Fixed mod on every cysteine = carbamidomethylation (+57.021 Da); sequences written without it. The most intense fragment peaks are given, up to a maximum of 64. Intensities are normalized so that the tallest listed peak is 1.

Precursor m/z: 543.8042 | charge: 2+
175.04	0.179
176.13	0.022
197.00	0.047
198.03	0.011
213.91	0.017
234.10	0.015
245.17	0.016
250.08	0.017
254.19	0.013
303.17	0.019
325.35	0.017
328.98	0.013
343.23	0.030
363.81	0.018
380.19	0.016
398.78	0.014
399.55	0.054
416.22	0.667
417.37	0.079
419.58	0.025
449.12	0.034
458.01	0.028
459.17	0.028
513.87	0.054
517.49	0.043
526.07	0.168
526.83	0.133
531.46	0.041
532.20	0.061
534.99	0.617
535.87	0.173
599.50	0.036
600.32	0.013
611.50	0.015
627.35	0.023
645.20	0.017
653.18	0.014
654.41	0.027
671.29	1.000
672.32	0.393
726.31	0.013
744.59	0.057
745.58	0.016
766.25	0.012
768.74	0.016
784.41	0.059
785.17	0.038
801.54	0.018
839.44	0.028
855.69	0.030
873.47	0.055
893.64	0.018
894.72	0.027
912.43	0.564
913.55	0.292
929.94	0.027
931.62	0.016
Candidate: GREVNDLKR (confident)
Elemental formula: C44H79N17O15; Calculated mass: 1085.5942 Da; Intensity explained: 75%; Source protein: DNA topoisomerase 2-beta (TOP2B, Q02880); Species: Homo sapiens; Neutral mass: 1085.594 Da
Fragment annotation: 175.04: y1 | 197.00: b2-NH3 | 343.23: b3 | 416.22: y3 | 417.37: y3 isotope | 531.46: y4 | 534.99: p-H2O²⁺ | 627.35: y5-H2O | 654.41: b6-NH3 | 671.29: b6 | 672.32: b6 isotope | 744.59: y6 | 745.58: y6 isotope | 784.41: b7 | 873.47: y7 | 912.43: b8 | 913.55: b8 isotope

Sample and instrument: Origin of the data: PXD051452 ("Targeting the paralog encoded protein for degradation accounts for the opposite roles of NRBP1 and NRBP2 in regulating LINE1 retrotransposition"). The biological source of the sample is Homo sapiens. CHAPS lysis, anti-NRBP1/2 or IgG immunoprecipitation on Protein G Dynabeads, 4–12% Bis-Tris gel, in-gel trypsin digestion; nanoLC C18 on LTQ Orbitrap XL (TOP5) or Orbitrap Elite (TOP25), data-dependent acquisition. Proteolytic enzyme: trypsin. Expect fragment mass errors of up to 0.5 m/z.